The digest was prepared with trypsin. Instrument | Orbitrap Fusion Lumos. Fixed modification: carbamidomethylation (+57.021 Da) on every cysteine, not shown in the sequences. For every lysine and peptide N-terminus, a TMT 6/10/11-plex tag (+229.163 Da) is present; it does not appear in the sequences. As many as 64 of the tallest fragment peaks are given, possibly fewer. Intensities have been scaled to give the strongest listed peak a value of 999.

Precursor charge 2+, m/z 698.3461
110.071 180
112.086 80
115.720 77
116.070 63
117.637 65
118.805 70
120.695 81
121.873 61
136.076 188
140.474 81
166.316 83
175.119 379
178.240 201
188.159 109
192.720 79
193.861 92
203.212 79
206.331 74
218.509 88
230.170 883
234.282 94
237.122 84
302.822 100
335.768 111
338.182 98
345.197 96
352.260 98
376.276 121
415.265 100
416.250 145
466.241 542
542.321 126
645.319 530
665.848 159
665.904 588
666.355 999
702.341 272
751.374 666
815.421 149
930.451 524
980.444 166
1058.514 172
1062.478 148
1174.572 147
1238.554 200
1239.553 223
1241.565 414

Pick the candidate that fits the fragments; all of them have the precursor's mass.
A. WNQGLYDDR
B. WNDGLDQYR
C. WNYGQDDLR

B, sequence WNDGLDQYR. How many b and y ions match? 3 for A, 11 for B and 3 for C.

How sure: almost certain, 99%
Fragment assignments: imm. R-NH3 at 112.086; imm. Y at 136.076; y_1 at 175.119; whole tag at 230.170; y_2 at 338.182; b_1 at 416.250; y_3 at 466.241; b_3 at 645.319; b_4 at 702.341; y_6 at 751.374; b_5 at 815.421; b_6 at 930.451; y_8 at 980.444; b_7 at 1058.514